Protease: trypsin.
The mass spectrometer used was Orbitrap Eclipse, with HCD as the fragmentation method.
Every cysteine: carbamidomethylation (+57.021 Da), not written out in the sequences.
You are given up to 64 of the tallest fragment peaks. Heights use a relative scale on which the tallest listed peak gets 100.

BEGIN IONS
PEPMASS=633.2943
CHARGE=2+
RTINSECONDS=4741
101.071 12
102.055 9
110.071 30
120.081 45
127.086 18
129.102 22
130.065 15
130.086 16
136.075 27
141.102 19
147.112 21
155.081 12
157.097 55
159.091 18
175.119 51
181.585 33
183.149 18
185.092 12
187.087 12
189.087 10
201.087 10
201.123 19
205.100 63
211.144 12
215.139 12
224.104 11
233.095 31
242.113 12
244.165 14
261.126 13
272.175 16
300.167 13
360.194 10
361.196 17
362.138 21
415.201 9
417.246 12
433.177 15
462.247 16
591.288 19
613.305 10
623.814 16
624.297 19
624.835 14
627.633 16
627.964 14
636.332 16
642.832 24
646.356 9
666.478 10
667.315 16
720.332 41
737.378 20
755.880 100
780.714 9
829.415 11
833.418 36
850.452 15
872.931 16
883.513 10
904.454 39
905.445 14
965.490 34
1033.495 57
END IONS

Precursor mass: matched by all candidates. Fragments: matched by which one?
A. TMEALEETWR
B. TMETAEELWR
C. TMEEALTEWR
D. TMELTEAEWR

A. Count of matched b and y ions: 11 for A, 6 for B, 7 for C and 6 for D.

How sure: 99%
Labelled peaks: imm(E) = 102.055, imm(W) = 159.091, y1 = 175.119, a2 = 205.100, b2 = 233.095, y2 = 361.196, b3 = 362.138, b4 = 433.177, y3 = 462.247, y4 = 591.288, p-H2O 2+ = 624.297, y5 = 720.332, y6 = 833.418, y7 = 904.454, y8 = 1033.495